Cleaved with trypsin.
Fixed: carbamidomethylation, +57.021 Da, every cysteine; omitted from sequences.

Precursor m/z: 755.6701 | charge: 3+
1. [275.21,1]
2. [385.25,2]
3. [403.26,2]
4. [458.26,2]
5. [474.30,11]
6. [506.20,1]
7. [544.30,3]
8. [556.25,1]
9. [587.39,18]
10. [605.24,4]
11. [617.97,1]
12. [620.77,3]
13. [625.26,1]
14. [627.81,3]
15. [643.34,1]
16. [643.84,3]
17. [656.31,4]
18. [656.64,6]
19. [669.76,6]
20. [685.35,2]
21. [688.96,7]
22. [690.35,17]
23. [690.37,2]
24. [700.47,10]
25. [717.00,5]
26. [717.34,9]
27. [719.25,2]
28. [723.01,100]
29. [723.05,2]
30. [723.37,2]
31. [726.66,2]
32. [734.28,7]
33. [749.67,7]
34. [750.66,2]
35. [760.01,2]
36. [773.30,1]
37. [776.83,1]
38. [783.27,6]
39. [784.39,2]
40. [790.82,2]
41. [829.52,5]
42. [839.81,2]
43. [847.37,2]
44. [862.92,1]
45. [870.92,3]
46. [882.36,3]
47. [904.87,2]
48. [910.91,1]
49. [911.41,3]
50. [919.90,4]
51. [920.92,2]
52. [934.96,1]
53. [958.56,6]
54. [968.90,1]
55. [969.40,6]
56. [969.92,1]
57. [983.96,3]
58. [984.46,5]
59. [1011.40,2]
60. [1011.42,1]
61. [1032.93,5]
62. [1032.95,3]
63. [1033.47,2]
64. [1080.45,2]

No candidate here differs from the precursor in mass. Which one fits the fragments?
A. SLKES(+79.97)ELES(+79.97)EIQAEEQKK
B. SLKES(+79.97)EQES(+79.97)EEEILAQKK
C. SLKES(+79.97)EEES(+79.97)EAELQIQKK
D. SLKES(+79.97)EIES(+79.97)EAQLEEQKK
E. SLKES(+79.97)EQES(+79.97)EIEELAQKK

Option B. The counts of b and y ions that match are 6 for A, 18 for B, 6 for C, 6 for D and 15 for E.

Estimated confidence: very strong, 99%
Explained peaks:
275.21	y(2)
403.26	y(3)
458.26	b(4)
474.30	y(4)
506.20	b(8)++
544.30	y(9)++
587.39	y(5)
605.24	b(10)-H3PO4++
625.26	b(5)
627.81	y(10)++
643.34	y(11)-H3PO4++
669.76	b(11)-H3PO4++
688.96	y(16)+++
700.47	y(6)
723.01	precursor-H3PO4+++
726.66	y(17)+++
734.28	b(12)-H3PO4++
749.67	precursor-H2O+++
783.27	b(12)++
784.39	b(7)-H3PO4
790.82	b(13)-H3PO4++
829.52	y(7)
839.81	b(13)++
847.37	b(14)-H3PO4++
882.36	b(7)
919.90	y(15)-H3PO4++
958.56	y(8)
968.90	y(15)++
983.96	y(16)-H3PO4++
984.46	y(16)-H3PO4++ isotope
1011.40	b(8)
1032.93	y(16)++